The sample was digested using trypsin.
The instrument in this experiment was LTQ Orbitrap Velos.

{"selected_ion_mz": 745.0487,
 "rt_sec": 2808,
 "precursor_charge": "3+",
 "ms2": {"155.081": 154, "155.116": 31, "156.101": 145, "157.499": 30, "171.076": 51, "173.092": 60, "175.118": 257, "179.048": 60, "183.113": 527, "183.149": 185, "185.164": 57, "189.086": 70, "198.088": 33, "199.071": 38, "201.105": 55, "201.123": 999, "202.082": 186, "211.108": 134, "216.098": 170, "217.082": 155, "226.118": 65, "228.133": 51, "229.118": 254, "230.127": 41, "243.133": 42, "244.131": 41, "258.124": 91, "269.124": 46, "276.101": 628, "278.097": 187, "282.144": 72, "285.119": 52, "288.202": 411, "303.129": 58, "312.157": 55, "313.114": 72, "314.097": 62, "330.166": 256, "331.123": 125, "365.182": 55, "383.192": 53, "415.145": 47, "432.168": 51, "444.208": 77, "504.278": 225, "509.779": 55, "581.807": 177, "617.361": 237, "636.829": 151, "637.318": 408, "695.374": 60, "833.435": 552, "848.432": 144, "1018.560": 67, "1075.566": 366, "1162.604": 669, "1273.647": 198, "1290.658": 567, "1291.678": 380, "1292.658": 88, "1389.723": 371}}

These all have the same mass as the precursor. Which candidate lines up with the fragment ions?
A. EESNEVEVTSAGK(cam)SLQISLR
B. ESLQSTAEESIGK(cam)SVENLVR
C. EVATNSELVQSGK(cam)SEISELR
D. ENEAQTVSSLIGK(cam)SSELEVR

C, sequence EVATNSELVQSGK(cam)SEISELR. Looking at matched b and y ions, we get 2 for A, 3 for B, 14 for C and 1 for D.

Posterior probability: 90%
Ion assignments: {"155.081": "internal AT-H2O", "173.092": "internal AT", "175.118": "y(1)", "189.086": "internal SE-CO", "198.088": "internal TN-H2O", "199.071": "internal SE-H2O", "201.123": "a(2)", "202.082": "internal NS", "211.108": "b(2)-H2O", "216.098": "internal TN", "217.082": "internal SE", "228.133": "internal VQ", "229.118": "b(2)", "243.133": "internal EL", "244.131": "y(4)-NH3²⁺", "282.144": "b(3)-H2O", "285.119": "internal TNS-H2O", "288.202": "y(2)", "303.129": "internal TNS", "312.157": "internal SEL-H2O", "313.114": "internal NSE-H2O", "330.166": "internal SEL", "331.123": "internal NSE", "383.192": "b(4)-H2O", "444.208": "internal NSEL", "504.278": "y(4)", "509.779": "y(8)²⁺", "581.807": "y(10)²⁺", "617.361": "y(5)", "636.829": "y(11)-H2O²⁺", "637.318": "y(11)-NH3²⁺", "695.374": "y(12)²⁺", "833.435": "y(7)", "1018.560": "y(8)", "1075.566": "y(9)", "1162.604": "y(10)", "1273.647": "y(11)-NH3", "1290.658": "y(11)", "1389.723": "y(12)"}